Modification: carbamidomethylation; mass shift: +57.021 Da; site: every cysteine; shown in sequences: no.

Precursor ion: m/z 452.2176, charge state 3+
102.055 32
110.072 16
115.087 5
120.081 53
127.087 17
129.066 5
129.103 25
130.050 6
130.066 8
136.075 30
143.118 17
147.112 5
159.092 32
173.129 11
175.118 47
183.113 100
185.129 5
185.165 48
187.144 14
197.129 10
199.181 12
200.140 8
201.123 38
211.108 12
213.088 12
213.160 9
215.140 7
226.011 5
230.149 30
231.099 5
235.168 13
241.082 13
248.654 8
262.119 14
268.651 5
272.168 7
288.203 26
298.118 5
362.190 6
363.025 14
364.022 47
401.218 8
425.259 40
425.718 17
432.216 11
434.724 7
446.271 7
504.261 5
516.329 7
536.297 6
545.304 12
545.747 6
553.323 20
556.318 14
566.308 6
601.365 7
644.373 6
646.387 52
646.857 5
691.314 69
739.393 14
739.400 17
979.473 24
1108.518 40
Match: EVEEEWQHLR, probability 0.99
Modified residues: none
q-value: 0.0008
Stretches of unproven order: E1-E4
Marked peaks: 102.055 a(1), 110.072 immonium H, 159.092 immonium W, 175.118 y(1), 201.123 a(2), 211.108 b(2)-H2O, 268.651 y(4)-NH3++, 288.203 y(2), 425.259 y(3), 425.718 y(6)-H2O++, 434.724 y(6)++, 536.297 y(4)-NH3, 553.323 y(4), 739.400 y(5), 979.473 y(7)-H2O, 1108.518 y(8)-H2O

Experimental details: The specimen is from Pseudomonas aeruginosa BWHPSA046. Experimental condition: strain: PAO1; material: total cell lysate; extract: streptavidin enrichment of desthiobiotin-clicked proteins. Digestion of the proteins employed trypsin. Run on Q Exactive Plus. Fragments with a clear isotope pattern were recalculated as singly charged ions.